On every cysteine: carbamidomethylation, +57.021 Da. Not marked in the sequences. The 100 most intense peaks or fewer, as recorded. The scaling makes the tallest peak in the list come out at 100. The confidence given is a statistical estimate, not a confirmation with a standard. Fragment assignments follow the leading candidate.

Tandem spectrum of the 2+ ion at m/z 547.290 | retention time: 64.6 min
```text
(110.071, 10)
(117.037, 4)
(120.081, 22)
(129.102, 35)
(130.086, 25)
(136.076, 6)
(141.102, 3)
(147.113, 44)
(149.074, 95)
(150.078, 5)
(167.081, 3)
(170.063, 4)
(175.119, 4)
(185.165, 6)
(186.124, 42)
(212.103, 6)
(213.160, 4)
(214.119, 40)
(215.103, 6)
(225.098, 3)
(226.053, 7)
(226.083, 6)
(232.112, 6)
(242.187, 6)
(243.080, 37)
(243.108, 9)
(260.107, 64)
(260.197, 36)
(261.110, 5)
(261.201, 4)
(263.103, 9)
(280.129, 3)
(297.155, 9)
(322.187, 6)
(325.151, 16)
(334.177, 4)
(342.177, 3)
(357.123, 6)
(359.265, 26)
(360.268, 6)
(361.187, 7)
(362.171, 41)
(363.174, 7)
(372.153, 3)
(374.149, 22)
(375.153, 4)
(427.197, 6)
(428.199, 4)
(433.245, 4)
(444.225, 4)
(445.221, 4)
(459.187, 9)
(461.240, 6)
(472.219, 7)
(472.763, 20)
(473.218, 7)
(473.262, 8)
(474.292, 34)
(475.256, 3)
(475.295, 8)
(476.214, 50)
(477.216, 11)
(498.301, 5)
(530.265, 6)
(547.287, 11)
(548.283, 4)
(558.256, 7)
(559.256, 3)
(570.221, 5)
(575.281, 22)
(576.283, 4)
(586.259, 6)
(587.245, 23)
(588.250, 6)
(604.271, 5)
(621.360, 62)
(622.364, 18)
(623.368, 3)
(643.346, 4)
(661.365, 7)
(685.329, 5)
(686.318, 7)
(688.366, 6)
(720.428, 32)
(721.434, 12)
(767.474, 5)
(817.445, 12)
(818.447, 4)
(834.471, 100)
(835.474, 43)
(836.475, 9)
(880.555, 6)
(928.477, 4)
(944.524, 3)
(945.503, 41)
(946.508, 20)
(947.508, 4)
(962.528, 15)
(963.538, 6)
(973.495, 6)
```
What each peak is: imm F 120.081, y1-H2O 129.102, y1-NH3 130.086, y1 147.113, VL-CO internal 185.165, NV-CO internal 186.124, VL internal 213.160, NV internal 214.119, DV internal 215.103, a2 232.112, y2-H2O 242.187, b2-NH3 243.080, QN internal 243.108, b2 260.107, y2 260.197, b2 isotope 261.110, y2 isotope 261.201, FD internal 263.103, QNV internal 342.177, b3-NH3 357.123, y3 359.265, y3 isotope 360.268, NVF internal 361.187, VFD internal 362.171, VFD internal isotope 363.174, b3 374.149, b3 isotope 375.153, VFDV internal 461.240, y8-H2O^2+ 472.763, y8-H2O^2+ isotope 473.262, y4 474.292, FDVL internal 475.256, y4 isotope 475.295, NVFD internal 476.214, NVFD internal isotope 477.216, precursor^2+ 547.287, y5 621.360, y5 isotope 622.364, y5 2nd isotope 623.368, y6 720.428, y6 isotope 721.434, y7-NH3 817.445, y7-NH3 isotope 818.447, y7 834.471, y7 isotope 835.474, y7 2nd isotope 836.475, y8-H2O 944.524, y8-NH3 945.503, y8-NH3 isotope 946.508, y8-NH3 2nd isotope 947.508, y8 962.528, y8 isotope 963.538
What it could be:
* MQNVFDVLK, probability 0.99
Modifications: none
Molecular formula: C49H80N12O14S
Share of listed intensity explained: 73%
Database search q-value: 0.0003
Precursor neutral mass: 1092.565 Da
Residues whose order the peaks leave open: none

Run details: The protein sample was treated with trypsin for digestion. Instrument: Orbitrap Exploris 480; fragmentation: HCD.